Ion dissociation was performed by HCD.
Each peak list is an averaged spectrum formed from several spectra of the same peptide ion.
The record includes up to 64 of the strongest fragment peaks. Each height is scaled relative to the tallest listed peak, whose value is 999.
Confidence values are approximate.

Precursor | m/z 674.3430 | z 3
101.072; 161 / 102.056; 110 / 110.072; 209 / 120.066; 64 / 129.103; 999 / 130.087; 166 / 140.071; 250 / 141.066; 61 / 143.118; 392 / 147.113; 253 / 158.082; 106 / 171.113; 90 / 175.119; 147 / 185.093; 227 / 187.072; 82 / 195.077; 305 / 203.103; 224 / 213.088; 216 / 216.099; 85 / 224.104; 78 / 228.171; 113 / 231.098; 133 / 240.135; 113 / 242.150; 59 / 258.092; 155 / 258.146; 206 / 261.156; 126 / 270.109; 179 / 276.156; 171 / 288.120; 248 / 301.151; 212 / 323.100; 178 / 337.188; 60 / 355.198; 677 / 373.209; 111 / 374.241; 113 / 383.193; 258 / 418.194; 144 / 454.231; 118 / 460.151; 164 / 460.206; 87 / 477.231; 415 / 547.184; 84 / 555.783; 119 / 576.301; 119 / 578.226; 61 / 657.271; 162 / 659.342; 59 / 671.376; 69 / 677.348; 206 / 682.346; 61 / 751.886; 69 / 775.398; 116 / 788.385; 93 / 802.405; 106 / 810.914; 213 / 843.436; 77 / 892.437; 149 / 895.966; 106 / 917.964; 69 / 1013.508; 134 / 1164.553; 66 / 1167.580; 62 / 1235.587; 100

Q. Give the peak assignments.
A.
ion	m/z
y1 +T	120.07
y4 +KDN	477.23
y5 +V	576.30
y6 +T	677.35
y8 +SQ	892.44
y11 +NGT	1164.55
y12 +A	1235.59
y13 2+ +K	682.35
y15 2+ +SV	775.40
y16 2+ +A	810.91
y18 2+ +GI	895.97
b2 +ET	231.10
b3 +G	288.12
y2-H2O	216.10
y4-NH3	460.21
y6-H2O	659.34
y7-NH3	788.39
y16-NH3 2+	802.41
b2-H2O	213.09
b3-H2O	270.11
b4-H2O	383.19
b5-H2O	454.23
a1	102.06
a2	203.10
ASV-H2O internal	240.14
GIA internal	242.15
ASV internal	258.15
TSQT internal	418.19
imm. Q	101.07

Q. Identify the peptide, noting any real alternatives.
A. ETGIASVKANGTSQTVKDNT
Match confidence: 99%

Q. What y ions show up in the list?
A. y1, y4, y5, y6, y8, y11, y12, y13, y15, y16 and y18.